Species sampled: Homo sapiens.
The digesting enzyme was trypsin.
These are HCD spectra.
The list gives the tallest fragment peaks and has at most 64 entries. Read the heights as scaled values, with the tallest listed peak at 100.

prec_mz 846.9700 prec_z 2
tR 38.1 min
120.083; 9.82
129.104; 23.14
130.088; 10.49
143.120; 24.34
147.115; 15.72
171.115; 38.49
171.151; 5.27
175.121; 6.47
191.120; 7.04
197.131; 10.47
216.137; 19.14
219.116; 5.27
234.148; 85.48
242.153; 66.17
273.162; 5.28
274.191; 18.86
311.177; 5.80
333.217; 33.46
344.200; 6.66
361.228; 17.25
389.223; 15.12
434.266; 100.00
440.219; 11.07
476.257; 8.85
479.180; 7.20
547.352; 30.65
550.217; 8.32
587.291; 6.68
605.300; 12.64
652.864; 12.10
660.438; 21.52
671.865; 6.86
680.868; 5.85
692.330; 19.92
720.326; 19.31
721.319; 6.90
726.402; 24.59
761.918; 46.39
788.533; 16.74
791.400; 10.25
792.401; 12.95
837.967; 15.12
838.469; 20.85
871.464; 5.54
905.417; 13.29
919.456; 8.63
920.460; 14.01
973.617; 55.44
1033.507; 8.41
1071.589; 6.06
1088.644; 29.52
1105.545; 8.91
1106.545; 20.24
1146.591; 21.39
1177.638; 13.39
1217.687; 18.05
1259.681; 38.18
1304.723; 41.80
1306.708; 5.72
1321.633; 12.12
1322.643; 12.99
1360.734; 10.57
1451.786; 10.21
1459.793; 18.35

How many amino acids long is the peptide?
Length: 16 residues.

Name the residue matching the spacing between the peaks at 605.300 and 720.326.
The residue mass of aspartate (D) is 115.027, which matches the gap of 115.026.

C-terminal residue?
Lysine (K).

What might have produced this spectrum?
AVAFSEDGQKLITVSK
Posterior probability: 99%
Lower-ranked matches: n/a

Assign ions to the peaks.
434.266 [y4] | 234.148 [y2] | 242.153 [b3] | 973.617 [y9] | 761.918 [y14++] | 1304.723 [y12] | 171.115 [b2] | 1259.681 [b12] | 333.217 [y3] | 547.352 [y5] | 1088.644 [y10] | 726.402 [y13++] | 143.120 [a2] | 129.104 [y1-H2O] | 660.438 [y6] | 1146.591 [b11] | 838.469 [precursor-H2O++ isotope] | 692.330 [a7] | 720.326 [b7] | 216.137 [y2-H2O] | 1459.793 [b14] | 1217.687 [y11] | 361.228 [a4] | 788.533 [y7] | 147.115 [y1] | 389.223 [b4] | 837.967 [precursor-H2O++] | 905.417 [b9] | 605.300 [b6] | 652.864 [y12++] | 1360.734 [b13] | 130.088 [y1-NH3] | 1451.786 [y13] | 120.083 [F immonium] | 476.257 [b5] | 1033.507 [b10] | 479.180 [internal FSED] | 191.120 [internal AF-CO] | 671.865 [b13-H2O++] | 587.291 [b6-H2O] | 680.868 [b13++] | 219.116 [internal AF]

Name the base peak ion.
The peak at m/z 434.266 is the ion y4, which here means the last 4 residues (TVSK), charge 1+.